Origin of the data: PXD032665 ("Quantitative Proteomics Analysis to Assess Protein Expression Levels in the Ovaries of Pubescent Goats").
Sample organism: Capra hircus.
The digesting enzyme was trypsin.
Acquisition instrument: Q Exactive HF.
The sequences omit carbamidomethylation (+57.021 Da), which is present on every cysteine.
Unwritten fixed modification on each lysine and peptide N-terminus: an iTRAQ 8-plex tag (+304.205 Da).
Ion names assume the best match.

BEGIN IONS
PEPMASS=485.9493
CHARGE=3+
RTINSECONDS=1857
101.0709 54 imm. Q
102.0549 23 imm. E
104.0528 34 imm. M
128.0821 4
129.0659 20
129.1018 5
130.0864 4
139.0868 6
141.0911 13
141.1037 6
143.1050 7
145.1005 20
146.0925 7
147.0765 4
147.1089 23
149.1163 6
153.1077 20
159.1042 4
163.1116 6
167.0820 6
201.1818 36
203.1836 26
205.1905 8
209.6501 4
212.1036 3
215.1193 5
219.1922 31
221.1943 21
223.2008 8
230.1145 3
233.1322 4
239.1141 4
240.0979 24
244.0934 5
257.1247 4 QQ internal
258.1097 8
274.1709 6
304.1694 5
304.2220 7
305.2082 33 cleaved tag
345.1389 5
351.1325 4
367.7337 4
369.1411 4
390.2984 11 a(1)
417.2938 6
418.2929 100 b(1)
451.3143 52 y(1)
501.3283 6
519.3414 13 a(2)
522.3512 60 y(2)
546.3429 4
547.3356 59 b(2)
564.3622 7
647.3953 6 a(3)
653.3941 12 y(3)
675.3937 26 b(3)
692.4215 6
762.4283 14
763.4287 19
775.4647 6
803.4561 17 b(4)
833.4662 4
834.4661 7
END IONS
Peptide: LEQQMAK
Confidence: confident
Next best: none
Modified residues: only the fixed ones; Monoisotopic mass: 1454.8377 Da; Bonds covered: 6 of 6; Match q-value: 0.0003; Neutral mass: 1454.826 Da; Order not shown by the fragments: none